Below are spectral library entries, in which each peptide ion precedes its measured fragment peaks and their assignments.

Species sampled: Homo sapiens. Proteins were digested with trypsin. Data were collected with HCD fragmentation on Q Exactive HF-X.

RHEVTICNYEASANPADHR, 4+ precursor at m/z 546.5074
157.133(4)
159.075(4)
169.133(8)
175.118(8) y1
180.102(71)
186.123(4)
187.143(6)
197.128(18)
200.138(4)
201.123(5)
204.133(7)
205.063(5)
212.104(4) b3(2+)
215.139(4)
217.136(8)
244.101(9)
260.197(9)
261.126(40)
283.174(5)
298.149(5) y5(2+)
301.186(64)
303.159(5) b5-H2O(2+)
312.177(18) y2
318.148(7)
322.185(6)
373.188(5)
388.699(5)
402.234(14)
415.219(6)
423.206(5) b3
458.728(11)
477.231(6) b8(2+)
481.718(4)
490.729(31)
515.276(19)
522.275(5) b4
533.235(8)
538.260(4)
549.276(3)
565.292(5)
595.296(18) y5
605.313(6) b5-H2O
619.322(8)
623.333(9) b5
680.265(4)
687.399(4)
709.335(5) y6
711.838(3)
718.378(6)
719.380(8) b6-NH3
729.353(4)
775.338(6)
776.396(14)
780.367(4) y7
793.351(5)
815.396(5)
833.413(100)
847.433(6)
867.398(4) y8
916.453(6)
953.451(5) b8
980.447(16)
1870.419(4)
1871.066(3)
Confidence: high, 99%

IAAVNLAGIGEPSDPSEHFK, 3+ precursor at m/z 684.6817
143.117(23)
147.113(15) y1
155.117(12)
157.133(41) a2
171.112(15)
175.119(19)
183.112(15)
185.091(11)
185.128(69) b2
185.165(48)
187.071(16)
187.108(10)
200.139(100)
213.159(21)
216.097(12)
228.134(75) GIG internal
242.149(18) AAV internal
247.109(11)
256.165(42) b3
285.158(19)
294.180(10) y2
299.172(17) NLA internal
300.121(17)
327.201(24) VNL internal
327.239(12)
346.178(14)
355.068(13)
356.191(13) AAVN internal
359.027(17)
391.198(19)
424.254(10)
431.238(17) y3
452.251(11) b5-NH3
469.277(22) b5
471.292(28)
485.280(13)
522.242(48) y9(2+)
541.277(11)
582.353(11) b6
586.328(11)
617.295(16)
629.365(20)
658.821(11)
697.335(17)
698.337(18)
710.415(16) b8
744.366(97) y6
760.396(14)
776.401(15)
844.403(24)
847.432(11)
859.394(15) y7
907.462(21)
946.418(12) y8
978.499(19)
1008.467(13)
1023.550(23)
1043.477(89) y9
1141.571(27)
1176.555(15)
1229.538(40) y11
1232.567(13)
1233.591(19)
1399.639(13) y13
Confidence: high, 99%

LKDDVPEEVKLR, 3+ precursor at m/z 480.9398
101.072(5)
102.055(10) E immonium
110.072(9)
120.081(11)
126.092(9)
129.102(100)
130.087(5)
136.076(9)
143.118(3)
147.113(9)
157.134(5)
173.093(3)
173.129(25)
175.119(13) y1
177.101(2)
183.113(2)
185.128(2)
185.165(3)
187.107(4)
199.108(3)
201.087(3)
201.123(13)
227.102(4)
229.117(4)
231.061(10)
233.128(3)
242.186(4) b2
255.144(3)
258.186(4) y4(2+)
272.172(5)
274.187(4)
288.204(4) y2
289.161(3)
295.109(4)
313.702(3) y5-H2O(2+)
330.129(3) DDV internal
345.212(4)
356.143(3) PEE internal
366.147(4)
385.254(4)
416.300(7) y3
435.756(38) y7(2+)
437.572(5)
443.247(13) y11(3+)
458.226(3) KDDV internal
472.234(3) b4
485.288(9) y8(2+)
497.317(3)
514.301(4)
515.370(7) y4
530.301(4)
531.292(4)
543.310(3) a5
571.307(3) b5
585.340(7)
586.317(3)
600.317(12) y10(2+)
626.367(4)
630.357(3)
644.409(7) y5
664.364(6) y11(2+)
759.396(6)
773.450(5) y6
870.503(24) y7
Confidence: high, 99%